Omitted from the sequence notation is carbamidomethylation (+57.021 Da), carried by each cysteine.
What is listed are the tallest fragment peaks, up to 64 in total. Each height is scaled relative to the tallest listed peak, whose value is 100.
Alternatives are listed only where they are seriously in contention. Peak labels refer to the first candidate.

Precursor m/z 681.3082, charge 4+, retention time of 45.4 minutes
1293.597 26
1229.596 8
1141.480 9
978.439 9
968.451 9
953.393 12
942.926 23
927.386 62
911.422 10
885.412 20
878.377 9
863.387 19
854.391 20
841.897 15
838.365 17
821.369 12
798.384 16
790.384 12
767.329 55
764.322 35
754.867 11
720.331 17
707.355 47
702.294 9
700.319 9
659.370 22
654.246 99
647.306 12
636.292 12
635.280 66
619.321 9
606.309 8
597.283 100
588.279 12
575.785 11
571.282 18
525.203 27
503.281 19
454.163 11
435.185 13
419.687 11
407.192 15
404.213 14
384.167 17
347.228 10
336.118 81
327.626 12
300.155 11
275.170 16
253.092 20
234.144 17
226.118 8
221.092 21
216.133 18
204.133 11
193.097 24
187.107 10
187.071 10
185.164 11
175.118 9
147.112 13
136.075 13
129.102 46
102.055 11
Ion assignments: 654.246: b6, 767.329: b7, 707.355: y7, 129.102: y1-H2O, 525.203: b5, 1293.597: y12, 942.926: y18 2+, 253.092: b2, 885.412: y17 2+, 854.391: y8, 216.133: y2-H2O, 384.167: b7 2+, 234.144: y2, 838.365: b8, 798.384: y15 2+, 841.897: y16 2+, 147.112: y1, 327.626: b6 2+, 953.393: b9, 647.306: y12 2+, 102.055: imm(E), 454.163: b4, 754.867: y14 2+, 419.687: b8 2+, 300.155: internal LAD, 347.228: y3, 187.071: internal AD, 978.439: y19 2+, 878.377: b17 2+, 1229.596: y12-CH4SO
Best hit: DHSNAELADSSSSKPDNLM(ox)GSTDLSK - firm
PTMs: oxidation on M19
Calculated mass: 2721.2035 Da
Intensity explained: 47%
Stretches of unproven order: D1-H2, S3-N4, S13-K14, P15-N17, G20-D23

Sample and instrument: Sample: Marchantia polymorpha. Conditions of this sample: run type: fraction series; material: thallus with rhizoids; pooled conditions: Tak-1, Tak-2, Mpfer-1, Mpmri-1; extract: strong cation exchange fractionation; fraction: SCX fraction 5. The digest was prepared with trypsin. Peptides were fragmented with HCD and the spectra were recorded on Q Exactive Plus.